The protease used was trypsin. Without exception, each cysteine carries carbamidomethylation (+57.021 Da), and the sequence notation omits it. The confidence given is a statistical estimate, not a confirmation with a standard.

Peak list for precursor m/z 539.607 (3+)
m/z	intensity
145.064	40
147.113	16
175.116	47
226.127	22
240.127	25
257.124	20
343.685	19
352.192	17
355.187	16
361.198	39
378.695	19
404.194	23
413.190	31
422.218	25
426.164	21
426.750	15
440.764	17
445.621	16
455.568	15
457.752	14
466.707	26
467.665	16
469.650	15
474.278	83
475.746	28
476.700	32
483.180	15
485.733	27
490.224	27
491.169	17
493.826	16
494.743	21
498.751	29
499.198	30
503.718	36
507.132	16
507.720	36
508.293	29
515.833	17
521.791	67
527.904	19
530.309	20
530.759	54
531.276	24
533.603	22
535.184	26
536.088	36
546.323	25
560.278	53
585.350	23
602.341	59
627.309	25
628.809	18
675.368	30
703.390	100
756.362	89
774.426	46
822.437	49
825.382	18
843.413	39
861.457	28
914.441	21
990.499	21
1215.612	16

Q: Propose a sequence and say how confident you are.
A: SGEKPQESATQLWR (prob. 0.99)

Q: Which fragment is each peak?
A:
m/z 175.116: y1
m/z 343.685: y5-NH3^2
m/z 361.198: y2
m/z 413.190: b8-H2O^2
m/z 474.278: y3
m/z 533.603: precursor-H2O^3
m/z 602.341: y4
m/z 627.309: b6
m/z 628.809: b12^2
m/z 703.390: y5
m/z 774.426: y6
m/z 861.457: y7
m/z 990.499: y8
m/z 1215.612: y10

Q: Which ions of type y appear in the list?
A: y1, y2, y3, y4, y5, y6, y7, y8 and y10.

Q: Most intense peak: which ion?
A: That peak, m/z 703.390, is y5: the last 5 residues (TQLWR), charge 1+.

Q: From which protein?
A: phosphoserine phosphatase (TGME49_222900, S8GU25), residues 1130 to 1143.